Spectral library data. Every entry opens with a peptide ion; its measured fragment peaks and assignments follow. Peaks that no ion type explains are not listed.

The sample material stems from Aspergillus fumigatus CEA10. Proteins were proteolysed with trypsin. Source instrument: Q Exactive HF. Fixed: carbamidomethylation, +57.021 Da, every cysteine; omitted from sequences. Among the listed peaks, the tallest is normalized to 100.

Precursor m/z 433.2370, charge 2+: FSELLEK
120.081 100 Imm-F
129.102 6 y1-H2O+
130.086 5 y1-NH3+
147.113 7 y1+
189.087 2 int SE-CO
199.181 2 int LL-CO
207.113 11 a2+
215.139 3 int EL-CO
217.080 8 int SE
227.175 2 int LL
235.108 2 b2+
243.134 7 int EL
258.145 9 y2-H2O+
276.156 7 y2+
312.155 2 int SEL-H2O
330.166 12 int SEL
338.208 1 int ELL-H2O
346.139 2 b3-H2O+
356.218 2 int ELL
389.239 7 y3+
443.251 2 int SELL
502.323 5 y4+
613.357 1 y5-H2O+
631.365 3 y5+
700.385 1 y6-H2O+
718.397 10 y6+
Assignment confidence: very strong